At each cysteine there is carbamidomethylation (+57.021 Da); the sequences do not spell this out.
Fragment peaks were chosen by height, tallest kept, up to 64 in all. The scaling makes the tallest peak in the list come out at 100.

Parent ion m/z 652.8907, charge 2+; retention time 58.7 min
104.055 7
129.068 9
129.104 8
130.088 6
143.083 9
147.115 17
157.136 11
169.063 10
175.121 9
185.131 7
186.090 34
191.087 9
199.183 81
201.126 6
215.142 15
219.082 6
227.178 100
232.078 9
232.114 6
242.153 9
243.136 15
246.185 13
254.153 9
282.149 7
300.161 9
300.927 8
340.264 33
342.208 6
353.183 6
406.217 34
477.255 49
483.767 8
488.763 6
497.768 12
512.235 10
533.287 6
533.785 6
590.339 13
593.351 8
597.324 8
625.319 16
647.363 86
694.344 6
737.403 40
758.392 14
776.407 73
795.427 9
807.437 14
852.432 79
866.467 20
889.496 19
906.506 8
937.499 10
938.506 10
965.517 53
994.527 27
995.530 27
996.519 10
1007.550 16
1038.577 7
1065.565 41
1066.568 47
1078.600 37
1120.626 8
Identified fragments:
175.121 y1
593.351 y5
737.403 y7
852.432 y8
965.517 y9
1078.600 y10
227.178 b2
340.264 b3
199.183 a2
342.208 internal LID
ID: LLLIDGSSIAFR (99%)
Intensity explained: 34%
Bond coverage: 6 of 11
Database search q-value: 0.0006
Measured neutral mass: 1303.767 Da

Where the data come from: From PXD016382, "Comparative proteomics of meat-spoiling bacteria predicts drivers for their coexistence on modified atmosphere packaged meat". Experimental condition: material: bacterial cells; medium: meat simulation medium; time: exponential growth phase. Digested with trypsin. Fragmentation: HCD; instrument: Q Exactive HF-X.